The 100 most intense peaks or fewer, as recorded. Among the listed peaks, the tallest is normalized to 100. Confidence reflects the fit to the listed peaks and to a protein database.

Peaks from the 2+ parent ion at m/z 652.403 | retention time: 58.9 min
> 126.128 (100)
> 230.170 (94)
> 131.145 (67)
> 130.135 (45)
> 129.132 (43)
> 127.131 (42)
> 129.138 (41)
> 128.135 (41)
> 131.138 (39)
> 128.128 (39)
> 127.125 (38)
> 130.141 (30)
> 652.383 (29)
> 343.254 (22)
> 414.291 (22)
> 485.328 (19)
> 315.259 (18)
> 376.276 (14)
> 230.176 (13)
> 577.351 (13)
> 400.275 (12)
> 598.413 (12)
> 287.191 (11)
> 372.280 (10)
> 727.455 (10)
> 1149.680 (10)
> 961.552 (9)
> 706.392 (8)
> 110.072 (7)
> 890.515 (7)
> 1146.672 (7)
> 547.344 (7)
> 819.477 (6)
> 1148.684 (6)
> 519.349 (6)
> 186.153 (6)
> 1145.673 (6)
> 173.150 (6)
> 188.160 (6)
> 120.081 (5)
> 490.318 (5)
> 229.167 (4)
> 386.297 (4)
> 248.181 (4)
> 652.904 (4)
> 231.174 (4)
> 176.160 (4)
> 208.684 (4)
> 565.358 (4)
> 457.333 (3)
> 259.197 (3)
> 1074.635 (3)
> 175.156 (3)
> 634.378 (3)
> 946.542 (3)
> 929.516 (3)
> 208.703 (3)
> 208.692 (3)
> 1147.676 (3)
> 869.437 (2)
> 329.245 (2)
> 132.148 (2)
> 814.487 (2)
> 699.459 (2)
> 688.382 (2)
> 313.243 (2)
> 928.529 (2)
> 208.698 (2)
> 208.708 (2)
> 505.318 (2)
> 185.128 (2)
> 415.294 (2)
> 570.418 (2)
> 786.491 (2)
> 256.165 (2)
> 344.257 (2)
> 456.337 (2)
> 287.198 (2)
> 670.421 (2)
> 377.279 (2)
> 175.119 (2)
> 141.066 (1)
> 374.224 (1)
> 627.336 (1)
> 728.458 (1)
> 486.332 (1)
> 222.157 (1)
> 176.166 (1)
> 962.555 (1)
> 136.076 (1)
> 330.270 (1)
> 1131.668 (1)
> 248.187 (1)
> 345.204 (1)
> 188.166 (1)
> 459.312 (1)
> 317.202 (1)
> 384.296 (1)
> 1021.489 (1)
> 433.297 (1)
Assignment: [+229.1629]-LAALESNK[+229.1629]
Conf.: 99%
Also possible: none found
PTMs: a TMT 6/10/11-plex tag on the N-terminus and a TMT 6/10/11-plex tag on K8
Formula: C52[13C]8H104N12[15N]2O17
Calculated monoisotopic mass: 1302.7913 Da
Bond coverage: 7 of 7
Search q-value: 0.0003
From protein: Serine/threonine-protein kinase tousled-like 1 (TLK1, Q9UKI8)
Position in protein: 221-228
Taxon: Homo sapiens
Peak labels:
y1	376.276
y2	490.318
y3	577.351
y4	706.392
y5	819.477
y6	890.515
y7	961.552
b1	343.254
b2	414.291
b3	485.328
b4	598.413
b5	727.455
b6	814.487
b7	928.529
y4-H2O	688.382
a1	315.259
a2	386.297
a3	457.333
a4	570.418
a5	699.459
a6	786.491
internal-AAL	256.165
tag ion	230.170
reporter	126.128
reporter	127.125
reporter	127.131
reporter	128.128
reporter	128.135
reporter	129.132
reporter	129.138
reporter	130.135
reporter	130.141
reporter	131.138
reporter	131.145
reporter iso1	132.148
tag ion iso1	231.174
b1 iso1	344.257
y1 iso1	377.279
b2 iso1	415.294
b3 iso1	486.332
b5 iso1	728.458
y7 iso1	962.555

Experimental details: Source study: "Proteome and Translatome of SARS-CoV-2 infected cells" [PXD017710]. The material is from Homo sapiens. Digestion of the proteins employed trypsin. Fragmentation by HCD; spectra measured on Q Exactive HF.